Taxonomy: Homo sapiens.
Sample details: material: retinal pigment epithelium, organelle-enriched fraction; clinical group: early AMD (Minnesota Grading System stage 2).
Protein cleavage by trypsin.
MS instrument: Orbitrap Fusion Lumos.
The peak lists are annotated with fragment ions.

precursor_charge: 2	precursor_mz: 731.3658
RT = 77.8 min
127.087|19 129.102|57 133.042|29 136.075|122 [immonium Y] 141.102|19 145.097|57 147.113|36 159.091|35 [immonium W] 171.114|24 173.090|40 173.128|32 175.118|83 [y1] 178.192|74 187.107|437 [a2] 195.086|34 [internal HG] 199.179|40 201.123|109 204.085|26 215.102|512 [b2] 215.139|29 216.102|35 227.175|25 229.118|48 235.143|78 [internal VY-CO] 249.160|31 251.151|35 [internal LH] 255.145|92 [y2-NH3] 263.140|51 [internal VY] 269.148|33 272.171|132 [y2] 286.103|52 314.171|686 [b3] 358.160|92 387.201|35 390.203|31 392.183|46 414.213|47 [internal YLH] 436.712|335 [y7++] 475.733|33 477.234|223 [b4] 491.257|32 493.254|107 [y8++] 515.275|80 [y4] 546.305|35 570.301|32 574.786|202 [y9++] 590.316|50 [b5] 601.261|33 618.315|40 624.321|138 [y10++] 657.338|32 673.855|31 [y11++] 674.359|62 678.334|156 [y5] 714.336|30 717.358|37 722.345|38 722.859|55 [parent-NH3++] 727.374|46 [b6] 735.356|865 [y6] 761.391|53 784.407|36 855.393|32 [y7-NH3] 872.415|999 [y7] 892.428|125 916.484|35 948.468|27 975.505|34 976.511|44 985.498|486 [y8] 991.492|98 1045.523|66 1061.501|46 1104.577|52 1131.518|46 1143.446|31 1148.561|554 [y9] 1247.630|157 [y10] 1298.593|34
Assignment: DVVYLHGYGWPR
Assignment confidence: secure, 99%
Chemical formula: C70H96N18O17
Error: -2.1 ppm
Matched intensity: 76%
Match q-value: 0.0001
Protein match: Peroxisomal bifunctional enzyme (EHHADH, Q08426)
Position in protein: 647-658
Species: Homo sapiens
Cleavage: one end was not made by the enzyme